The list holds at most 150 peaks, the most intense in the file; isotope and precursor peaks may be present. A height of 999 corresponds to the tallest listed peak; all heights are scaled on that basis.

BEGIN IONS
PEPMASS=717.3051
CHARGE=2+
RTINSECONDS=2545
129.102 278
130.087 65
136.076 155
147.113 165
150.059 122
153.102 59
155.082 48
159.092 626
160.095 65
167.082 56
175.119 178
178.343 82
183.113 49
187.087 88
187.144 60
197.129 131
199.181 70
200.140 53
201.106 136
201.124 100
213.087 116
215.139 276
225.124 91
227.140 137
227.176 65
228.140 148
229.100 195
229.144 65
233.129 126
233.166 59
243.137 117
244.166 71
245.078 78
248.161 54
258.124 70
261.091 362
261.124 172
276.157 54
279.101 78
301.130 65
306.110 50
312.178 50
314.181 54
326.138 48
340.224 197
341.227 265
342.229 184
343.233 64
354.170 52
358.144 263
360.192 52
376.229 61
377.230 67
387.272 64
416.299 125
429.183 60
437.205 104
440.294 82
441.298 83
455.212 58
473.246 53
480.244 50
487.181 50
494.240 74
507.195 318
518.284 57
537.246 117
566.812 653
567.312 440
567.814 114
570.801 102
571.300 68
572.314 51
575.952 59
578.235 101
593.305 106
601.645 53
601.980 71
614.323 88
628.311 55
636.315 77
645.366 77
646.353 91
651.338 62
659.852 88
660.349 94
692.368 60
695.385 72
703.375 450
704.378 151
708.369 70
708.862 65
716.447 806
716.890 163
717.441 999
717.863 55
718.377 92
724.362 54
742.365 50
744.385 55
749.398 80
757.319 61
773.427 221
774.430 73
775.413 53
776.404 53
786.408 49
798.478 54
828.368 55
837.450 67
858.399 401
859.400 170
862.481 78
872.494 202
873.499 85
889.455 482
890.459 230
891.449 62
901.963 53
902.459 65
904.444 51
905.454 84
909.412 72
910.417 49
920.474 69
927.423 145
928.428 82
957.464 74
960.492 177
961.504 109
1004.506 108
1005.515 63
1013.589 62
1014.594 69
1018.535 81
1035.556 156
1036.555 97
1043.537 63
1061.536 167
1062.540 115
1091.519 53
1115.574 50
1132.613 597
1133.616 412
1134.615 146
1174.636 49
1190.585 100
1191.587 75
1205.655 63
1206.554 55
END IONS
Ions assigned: 150.059 -> y1; 261.091 -> y2-H2O; 279.101 -> y2; 507.195 -> y4; 578.235 -> y5; 757.319 -> b9; 909.412 -> b11-H2O; 910.417 -> b11-H2O iso1; 927.423 -> b11; 928.428 -> b11 iso1
Call: GGGVAGDQDVAPMEM (probable)
PTMs: none | Elemental formula: C57H92N16O23S2 | Theoretical neutral mass: 1432.5963 Da | Precursor mass error: -0.4 ppm | Explained intensity: 7% | Observed mass: 1432.596 Da

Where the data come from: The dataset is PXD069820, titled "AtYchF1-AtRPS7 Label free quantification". Sample source (organism): Arabidopsis thaliana. The sample: material: whole seedlings; time: 11 days old. The digest was prepared with trypsin. Instrument and fragmentation method: Orbitrap Fusion Lumos, HCD.